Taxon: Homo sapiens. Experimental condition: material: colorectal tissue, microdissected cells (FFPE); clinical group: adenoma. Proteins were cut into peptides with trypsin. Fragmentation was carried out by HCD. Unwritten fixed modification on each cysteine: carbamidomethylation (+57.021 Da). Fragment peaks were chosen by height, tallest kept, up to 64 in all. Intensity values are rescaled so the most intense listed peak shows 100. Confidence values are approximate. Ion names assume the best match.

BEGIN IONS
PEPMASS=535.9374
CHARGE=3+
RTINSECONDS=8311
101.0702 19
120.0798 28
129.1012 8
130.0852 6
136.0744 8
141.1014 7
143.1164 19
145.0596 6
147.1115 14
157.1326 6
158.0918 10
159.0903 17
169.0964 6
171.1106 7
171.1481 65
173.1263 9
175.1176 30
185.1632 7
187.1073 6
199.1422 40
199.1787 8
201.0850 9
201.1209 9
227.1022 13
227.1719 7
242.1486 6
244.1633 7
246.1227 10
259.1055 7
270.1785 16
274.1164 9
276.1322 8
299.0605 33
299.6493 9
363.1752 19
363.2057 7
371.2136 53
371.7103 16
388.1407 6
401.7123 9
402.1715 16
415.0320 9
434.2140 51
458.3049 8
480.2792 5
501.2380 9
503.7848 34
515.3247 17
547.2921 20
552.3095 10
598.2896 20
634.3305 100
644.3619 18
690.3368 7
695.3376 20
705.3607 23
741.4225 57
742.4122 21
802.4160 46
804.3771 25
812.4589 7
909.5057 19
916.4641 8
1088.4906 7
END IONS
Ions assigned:
634.33  y6
171.15  a2
434.21  y4
802.42  y8
199.14  b2
175.12  y1
120.08  Imm-F
804.38  b8
705.36  y7
547.29  y5
695.34  y14-H2O^2+
143.12  internal VA-CO
363.18  y3
270.18  b3
158.09  y1-NH3
401.71  y8^2+
173.13  internal SL-CO
201.12  internal SL
916.46  y9
141.10  internal PA-CO
1088.49  y11
171.11  internal VA
690.34  b7
242.15  internal LAG
388.14  internal TGDN
169.10  internal PA
Peptide call: VVAFTGDNPASLAGMR (secure, 99%)
PTMs: none; Elemental formula: C69H112N20O22S; Calculated monoisotopic mass: 1604.7981 Da; Precursor mass error: -4.8 ppm; Intensity explained: 52%; Bonds covered: 11 of 15; Protein match: Xylulose kinase (XYLB, O75191); Protein positions: 274-289
Probably co-isolated: SWQVPPPAPEVQIR (3+), giving b2 274.12, b3 402.17, b4 501.24, y4 515.32, b5 598.29, y5 644.36, y6 741.42, y7 812.46, y8 909.51